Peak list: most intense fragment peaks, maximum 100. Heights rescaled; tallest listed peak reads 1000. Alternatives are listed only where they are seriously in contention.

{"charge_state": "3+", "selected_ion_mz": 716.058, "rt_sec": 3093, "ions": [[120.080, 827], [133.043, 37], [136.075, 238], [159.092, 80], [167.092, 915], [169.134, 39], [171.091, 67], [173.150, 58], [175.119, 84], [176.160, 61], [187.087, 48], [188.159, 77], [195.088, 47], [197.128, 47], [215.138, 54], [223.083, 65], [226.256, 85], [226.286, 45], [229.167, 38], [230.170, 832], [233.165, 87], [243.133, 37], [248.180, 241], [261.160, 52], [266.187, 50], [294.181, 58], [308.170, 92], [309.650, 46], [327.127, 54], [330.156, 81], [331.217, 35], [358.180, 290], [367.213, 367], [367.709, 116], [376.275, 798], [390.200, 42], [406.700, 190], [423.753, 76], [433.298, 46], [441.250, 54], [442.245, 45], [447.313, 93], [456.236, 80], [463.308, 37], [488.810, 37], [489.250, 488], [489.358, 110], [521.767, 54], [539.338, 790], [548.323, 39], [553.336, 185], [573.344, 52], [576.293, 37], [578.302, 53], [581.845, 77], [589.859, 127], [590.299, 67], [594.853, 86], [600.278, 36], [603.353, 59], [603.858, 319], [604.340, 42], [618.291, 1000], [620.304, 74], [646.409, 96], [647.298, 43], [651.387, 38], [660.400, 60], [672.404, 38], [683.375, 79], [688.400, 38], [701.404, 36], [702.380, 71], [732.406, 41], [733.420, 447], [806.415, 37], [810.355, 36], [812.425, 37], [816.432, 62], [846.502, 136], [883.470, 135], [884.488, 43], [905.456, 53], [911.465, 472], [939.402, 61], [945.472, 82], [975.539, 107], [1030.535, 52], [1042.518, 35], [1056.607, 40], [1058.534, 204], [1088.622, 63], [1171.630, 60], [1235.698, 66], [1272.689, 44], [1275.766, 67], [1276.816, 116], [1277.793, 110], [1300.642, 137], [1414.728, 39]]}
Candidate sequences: {"[TMT6plex]-GSDEPPVFLEIH[Carbamidomethyl]YK[TMT6plex]": "90%"}
Chemical formula: C94[13C]8H154N20[15N]2O28 | Theoretical neutral mass: 2145.1512 Da | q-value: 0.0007 | Protein: Cytosol aminopeptidase (LAP3, P28838) | Residues: 254-267 | Observed mass: 2145.152 Da | Stretches of unproven order: G1-D3, P5-V7
Fragment matches:
- 618.291: b4
- 230.170: cleaved tag
- 120.080: imm. F
- 376.275: y1
- 539.338: y2
- 489.250: b3
- 911.465: b7
- 733.420: y3
- 367.213: y3²⁺
- 136.075: imm. Y
- 1058.534: b8
- 846.502: y4
- 883.470: a7
- 975.539: y5
- 308.170: IH[Carbamidomethyl] internal
- 233.165: FL-CO internal
- 683.375: PPVFLE internal
- 423.753: y4²⁺
- 590.299: a4
- 1235.698: y7
- 1088.622: y6
- 294.181: PPV internal
- 215.138: LE-CO internal
- 441.250: PPVF internal
- 1030.535: a8
- 261.160: FL internal
- 197.128: PV internal
- 390.200: FLE internal
- 169.134: PV-CO internal
- 243.133: LE internal
- 600.278: b4-H2O

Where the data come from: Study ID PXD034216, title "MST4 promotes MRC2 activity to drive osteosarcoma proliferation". The analysed material came from Homo sapiens. Conditions of this sample: strain: SaOS-2; material: osteosarcoma cells; tmt mix: MST4 overexpression and empty vector control, three replicates each. Protease: trypsin. Spectra were acquired by HCD fragmentation; the instrument was Orbitrap Fusion.